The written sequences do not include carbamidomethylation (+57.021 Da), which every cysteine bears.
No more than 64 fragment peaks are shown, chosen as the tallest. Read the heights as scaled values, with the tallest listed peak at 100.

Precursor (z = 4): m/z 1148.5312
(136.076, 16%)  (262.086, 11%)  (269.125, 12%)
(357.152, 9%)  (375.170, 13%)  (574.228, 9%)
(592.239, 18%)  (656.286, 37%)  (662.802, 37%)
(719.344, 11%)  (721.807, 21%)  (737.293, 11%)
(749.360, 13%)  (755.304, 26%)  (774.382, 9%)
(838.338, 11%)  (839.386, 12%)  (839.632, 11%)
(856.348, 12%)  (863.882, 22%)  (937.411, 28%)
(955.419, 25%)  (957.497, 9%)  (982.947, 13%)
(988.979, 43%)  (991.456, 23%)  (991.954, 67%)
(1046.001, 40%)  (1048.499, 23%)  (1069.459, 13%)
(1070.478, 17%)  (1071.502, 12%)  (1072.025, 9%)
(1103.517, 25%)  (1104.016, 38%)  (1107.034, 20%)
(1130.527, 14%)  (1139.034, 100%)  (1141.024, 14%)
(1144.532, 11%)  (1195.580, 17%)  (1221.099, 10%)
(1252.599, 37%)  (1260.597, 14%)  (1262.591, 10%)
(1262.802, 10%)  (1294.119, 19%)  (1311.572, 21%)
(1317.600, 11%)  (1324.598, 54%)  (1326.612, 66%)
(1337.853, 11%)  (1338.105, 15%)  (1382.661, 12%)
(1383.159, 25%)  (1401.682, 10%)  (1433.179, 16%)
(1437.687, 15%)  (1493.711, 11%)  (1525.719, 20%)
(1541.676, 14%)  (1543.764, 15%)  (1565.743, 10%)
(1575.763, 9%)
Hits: none found
Observed mass: 4590.096 Da

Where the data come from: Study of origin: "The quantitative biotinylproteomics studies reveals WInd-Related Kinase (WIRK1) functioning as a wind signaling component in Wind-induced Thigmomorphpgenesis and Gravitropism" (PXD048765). Sample species: Arabidopsis thaliana. Conditions of this sample: material: aerial parts; treatment: wind 4 m/s for 5 min; genotype: MKK1-TurboID transgenic. The measurements were made on Orbitrap Fusion Lumos.